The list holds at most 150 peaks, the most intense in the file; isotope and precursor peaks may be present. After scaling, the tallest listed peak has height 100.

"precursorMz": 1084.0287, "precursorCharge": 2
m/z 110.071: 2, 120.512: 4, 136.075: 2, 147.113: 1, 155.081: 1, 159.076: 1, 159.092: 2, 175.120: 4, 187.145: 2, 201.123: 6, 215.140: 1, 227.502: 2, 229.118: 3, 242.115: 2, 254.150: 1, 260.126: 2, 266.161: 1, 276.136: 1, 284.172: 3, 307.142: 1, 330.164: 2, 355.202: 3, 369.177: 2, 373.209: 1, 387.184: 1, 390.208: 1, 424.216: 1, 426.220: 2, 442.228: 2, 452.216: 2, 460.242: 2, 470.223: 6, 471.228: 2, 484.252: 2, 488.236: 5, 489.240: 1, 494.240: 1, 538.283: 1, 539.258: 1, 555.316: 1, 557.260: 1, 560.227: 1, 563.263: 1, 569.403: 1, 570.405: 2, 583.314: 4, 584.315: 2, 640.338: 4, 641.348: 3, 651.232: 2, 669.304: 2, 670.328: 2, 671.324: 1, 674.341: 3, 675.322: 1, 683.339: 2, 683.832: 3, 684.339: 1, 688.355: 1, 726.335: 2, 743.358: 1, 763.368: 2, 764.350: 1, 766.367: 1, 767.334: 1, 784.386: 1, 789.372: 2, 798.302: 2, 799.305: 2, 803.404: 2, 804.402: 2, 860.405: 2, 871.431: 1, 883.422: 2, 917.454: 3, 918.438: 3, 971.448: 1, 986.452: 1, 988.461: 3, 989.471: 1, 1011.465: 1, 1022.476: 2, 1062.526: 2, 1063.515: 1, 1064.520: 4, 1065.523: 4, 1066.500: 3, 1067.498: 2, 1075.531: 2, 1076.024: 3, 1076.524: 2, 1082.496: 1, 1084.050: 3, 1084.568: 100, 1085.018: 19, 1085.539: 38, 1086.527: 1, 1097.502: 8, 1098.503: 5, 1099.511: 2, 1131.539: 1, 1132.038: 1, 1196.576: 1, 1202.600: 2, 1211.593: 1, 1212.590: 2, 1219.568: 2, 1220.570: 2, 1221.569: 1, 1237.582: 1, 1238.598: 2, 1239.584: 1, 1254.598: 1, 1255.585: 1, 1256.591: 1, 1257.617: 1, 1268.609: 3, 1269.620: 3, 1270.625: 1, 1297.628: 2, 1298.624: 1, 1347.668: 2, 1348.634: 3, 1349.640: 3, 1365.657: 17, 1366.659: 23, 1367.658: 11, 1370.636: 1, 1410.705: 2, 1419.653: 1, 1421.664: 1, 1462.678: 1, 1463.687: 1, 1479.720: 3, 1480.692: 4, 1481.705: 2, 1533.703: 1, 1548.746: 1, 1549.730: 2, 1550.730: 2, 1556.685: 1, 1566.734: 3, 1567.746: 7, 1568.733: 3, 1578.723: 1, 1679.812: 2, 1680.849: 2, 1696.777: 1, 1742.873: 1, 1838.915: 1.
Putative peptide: DITGTLSNPGFFNYGVEAHK - 99%
Calculated mass: 2166.0382 Da | Cleavages seen: 17 of 19 | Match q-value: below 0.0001 | Source protein: Ribosyldihydronicotinamide dehydrogenase [quinone] (NQO2, Q3SZT2) | Location: 55-74 | Measured neutral mass: 2166.043 Da | Stretches of unproven order: D1-I2, E17-A18
Explained peaks:
| m/z | ion |
|---|---|
| 1366.659 | y12+ isotope |
| 1365.657 | y12+ |
| 1367.658 | y12+ 2nd isotope |
| 201.123 | a2+ |
| 470.223 | b5-H2O+ |
| 488.236 | b5+ |
| 640.338 | y6+ |
| 583.314 | y5+ |
| 1065.523 | y9+ isotope |
| 1064.520 | y9+ |
| 1348.634 | y12-NH3+ |
| 229.118 | b2+ |
| 674.341 | y12-H2O++ |
| 917.454 | y8+ |
| 1566.734 | y14+ |
| 1076.024 | precursor-NH3++ isotope |
| 284.172 | y2+ |
| 1479.720 | y13+ |
| 1268.609 | y11+ |
| 1349.640 | y12-NH3+ isotope |
| 1269.620 | y11+ isotope |
| 110.071 | imm. H |
| 803.404 | y7+ |
| 242.115 | int(TGT-H2O) |
| 484.252 | y4+ |
| 460.242 | a5+ |
| 1076.524 | precursor-NH3++ 2nd isotope |
| 136.075 | imm. Y |
| 670.328 | b7-H2O+ |
| 1212.590 | y10+ isotope |
| 471.228 | b5-H2O+ isotope |
| 260.126 | int(TGT) |
| 330.164 | b3+ |
| 369.177 | b4-H2O+ |
| 1075.531 | precursor-NH3++ |
| 1347.668 | y12-H2O+ |
| 1550.730 | y14-NH3+ isotope |
| 584.315 | y5+ isotope |
| 1679.812 | y15+ |
| 804.402 | y7+ isotope |
| 683.339 | y12++ |
| 1549.730 | y14-NH3+ |
| 1462.678 | y13-NH3+ |
| 1211.593 | y10+ |
| 489.240 | b5+ isotope |
| 266.161 | y2-H2O+ |
| 147.113 | y1+ |
| 688.355 | b7+ |
| 1270.625 | y11+ 2nd isotope |
| 1086.527 | b11-NH3+ |
| 373.209 | int(ITGT) |
| 1463.687 | y13-NH3+ isotope |
| 1548.746 | y14-H2O+ |
| 387.184 | b4+ |
| 784.386 | b8-H2O+ |
| 563.263 | int(PGFFN) |

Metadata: The sample was sourced from Bos taurus. Sample conditions: strain: Holstein; material: rumen epithelium. Digestion of the proteins employed trypsin. MS/MS on Q Exactive HF, fragmentation by HCD.